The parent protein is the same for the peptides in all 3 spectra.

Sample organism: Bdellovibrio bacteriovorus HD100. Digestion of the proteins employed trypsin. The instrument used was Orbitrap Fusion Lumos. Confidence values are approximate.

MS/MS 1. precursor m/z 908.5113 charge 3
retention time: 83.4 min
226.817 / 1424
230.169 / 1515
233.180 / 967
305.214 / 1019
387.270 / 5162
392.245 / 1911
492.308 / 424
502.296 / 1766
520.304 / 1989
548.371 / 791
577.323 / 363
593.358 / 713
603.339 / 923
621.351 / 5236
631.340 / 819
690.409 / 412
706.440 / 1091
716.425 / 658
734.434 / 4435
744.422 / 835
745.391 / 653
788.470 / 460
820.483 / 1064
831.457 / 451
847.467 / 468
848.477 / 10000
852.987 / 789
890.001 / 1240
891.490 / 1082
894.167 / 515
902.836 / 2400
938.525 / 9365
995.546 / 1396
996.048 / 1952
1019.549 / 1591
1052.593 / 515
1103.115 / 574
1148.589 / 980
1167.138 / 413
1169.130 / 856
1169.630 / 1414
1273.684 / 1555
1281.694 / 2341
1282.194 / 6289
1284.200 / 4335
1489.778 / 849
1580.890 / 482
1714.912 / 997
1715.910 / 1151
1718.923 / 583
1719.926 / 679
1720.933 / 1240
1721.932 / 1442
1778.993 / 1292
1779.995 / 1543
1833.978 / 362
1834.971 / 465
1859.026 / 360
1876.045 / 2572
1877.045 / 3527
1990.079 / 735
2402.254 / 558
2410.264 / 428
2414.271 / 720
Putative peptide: [+304.2071]-SQTINPPTK[+304.2071]EQFLEDLVR (confidence 99%)
Peak identities: 305.214 tag ion, 387.270 y3, 392.245 b1, 492.308 a2, 502.296 y4, 520.304 b2, 593.358 a3, 603.339 b3-H2O, 621.351 b3, 631.340 y5, 690.409 internal-K[+304.2071]EQ, 706.440 a4, 716.425 b4-H2O, 734.434 b4, 744.422 y6, 788.470 b9++, 820.483 a5, 831.457 b5-NH3, 848.477 b5, 852.987 b10++, 890.001 y12++, 891.490 y7, 902.836 p-NH3+++, 938.525 y13++, 995.546 y14++, 996.048 y14++ M+1, 1019.549 y8, 1148.589 y9, 1169.130 b15++, 1169.630 b15++ M+1, 1580.890 y10, 1778.993 y12, 1779.995 y12 M+1, 1859.026 y13-NH3, 1876.045 y13, 1877.045 y13 M+1, 1990.079 y14

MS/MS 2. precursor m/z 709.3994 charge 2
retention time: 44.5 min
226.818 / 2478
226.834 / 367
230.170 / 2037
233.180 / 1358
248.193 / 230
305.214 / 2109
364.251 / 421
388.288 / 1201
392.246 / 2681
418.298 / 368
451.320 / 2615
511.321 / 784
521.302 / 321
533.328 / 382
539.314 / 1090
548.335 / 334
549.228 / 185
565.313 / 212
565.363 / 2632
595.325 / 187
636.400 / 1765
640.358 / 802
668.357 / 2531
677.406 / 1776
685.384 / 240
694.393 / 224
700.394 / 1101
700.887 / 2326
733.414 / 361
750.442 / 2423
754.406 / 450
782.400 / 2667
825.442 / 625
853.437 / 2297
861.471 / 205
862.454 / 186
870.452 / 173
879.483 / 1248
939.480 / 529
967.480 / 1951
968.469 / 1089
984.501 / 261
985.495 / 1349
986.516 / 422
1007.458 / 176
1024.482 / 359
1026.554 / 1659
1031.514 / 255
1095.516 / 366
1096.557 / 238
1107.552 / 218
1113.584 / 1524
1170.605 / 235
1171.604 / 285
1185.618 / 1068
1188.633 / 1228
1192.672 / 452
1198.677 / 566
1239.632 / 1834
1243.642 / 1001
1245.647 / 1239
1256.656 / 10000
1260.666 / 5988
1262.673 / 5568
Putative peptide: [+304.2071]-SFENANK[+304.2071] (confidence 99%)
Peak identities: 305.214 tag ion, 364.251 a1, 392.246 b1, 451.320 y1, 511.321 a2, 521.302 b2-H2O, 539.314 b2, 548.335 y2-NH3, 565.363 y2, 636.400 y3, 640.358 a3, 668.357 b3, 700.394 p-H2O++, 700.887 p-NH3++, 733.414 y4-NH3, 750.442 y4, 754.406 a4, 782.400 b4, 825.442 a5, 853.437 b5, 861.471 y5-H2O, 862.454 y5-NH3, 879.483 y5, 939.480 a6, 967.480 b6, 1026.554 y6

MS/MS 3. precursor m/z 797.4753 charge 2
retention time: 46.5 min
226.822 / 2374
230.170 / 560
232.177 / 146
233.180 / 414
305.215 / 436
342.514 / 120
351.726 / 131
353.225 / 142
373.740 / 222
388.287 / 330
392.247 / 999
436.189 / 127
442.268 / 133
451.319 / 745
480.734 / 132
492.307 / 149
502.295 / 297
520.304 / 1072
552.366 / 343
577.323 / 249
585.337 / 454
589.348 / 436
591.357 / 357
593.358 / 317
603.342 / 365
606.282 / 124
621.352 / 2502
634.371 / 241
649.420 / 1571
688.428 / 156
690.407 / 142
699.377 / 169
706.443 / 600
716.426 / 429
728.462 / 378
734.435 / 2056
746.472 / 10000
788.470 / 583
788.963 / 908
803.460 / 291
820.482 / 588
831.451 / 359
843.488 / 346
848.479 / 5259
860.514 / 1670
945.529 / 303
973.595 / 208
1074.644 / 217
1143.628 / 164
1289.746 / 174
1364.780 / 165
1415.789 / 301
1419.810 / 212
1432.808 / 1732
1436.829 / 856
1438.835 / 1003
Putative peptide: [+304.2071]-SQTINPPTK[+304.2071] (confidence 99%)
Peak identities: 305.215 tag ion, 373.740 y4++, 392.247 b1, 451.319 y1, 492.307 a2, 502.295 b2-H2O, 520.304 b2, 552.366 y2, 593.358 a3, 603.342 b3-H2O, 621.352 b3, 649.420 y3, 706.443 a4, 716.426 b4-H2O, 728.462 y4-H2O, 734.435 b4, 746.472 y4, 788.470 p-H2O++, 788.963 p-NH3++, 820.482 a5, 831.451 b5-NH3, 843.488 y5-NH3, 848.479 b5, 860.514 y5, 945.529 b6, 973.595 y6, 1074.644 y7, 1143.628 b8

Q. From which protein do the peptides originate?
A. peptidylprolyl isomerase (ppiD, Q6MRQ5).

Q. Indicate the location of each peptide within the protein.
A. SQTINPPTK (46-54), SQTINPPTKEQFLEDLVR (46-63), SFENANK (226-232).

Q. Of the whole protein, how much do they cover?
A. Coverage 9% (25/269 residues).